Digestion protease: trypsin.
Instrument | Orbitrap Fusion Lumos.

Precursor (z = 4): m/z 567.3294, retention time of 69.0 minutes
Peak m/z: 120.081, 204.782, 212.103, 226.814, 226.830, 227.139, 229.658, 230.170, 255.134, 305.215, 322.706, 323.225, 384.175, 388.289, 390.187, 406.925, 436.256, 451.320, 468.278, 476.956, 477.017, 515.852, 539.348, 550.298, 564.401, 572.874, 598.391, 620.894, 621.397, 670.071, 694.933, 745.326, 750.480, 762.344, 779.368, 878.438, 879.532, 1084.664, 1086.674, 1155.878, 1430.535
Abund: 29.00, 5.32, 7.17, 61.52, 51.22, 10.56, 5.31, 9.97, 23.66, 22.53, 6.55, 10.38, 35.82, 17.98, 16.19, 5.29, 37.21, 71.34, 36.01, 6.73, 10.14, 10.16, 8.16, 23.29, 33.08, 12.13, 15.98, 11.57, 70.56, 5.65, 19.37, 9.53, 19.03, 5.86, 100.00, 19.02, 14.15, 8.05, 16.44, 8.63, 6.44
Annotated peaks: y1 (451.32) | y2 (598.39) | y3^2 (515.85) | y4^2 (572.87) | y5^2 (621.40) | y6^2 (694.93) | b1 (436.26) | b2 (550.30) | b4 (779.37) | b5 (878.44) | b4-NH3 (762.34) | internal PN (212.10) | imm F (120.08) | intact tag (305.22)
Top hit: [+304.2071]-MNNDVFPNK[+304.2071]FK[+304.2071]
Confidence in the match: fairly high, 90%
Mods: a TMTpro tag on the N-terminus, a TMTpro tag on K9 and a TMTpro tag on K11
Calculated mass: 2265.2761 Da
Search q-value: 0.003
Order not shown by the fragments: N3-D4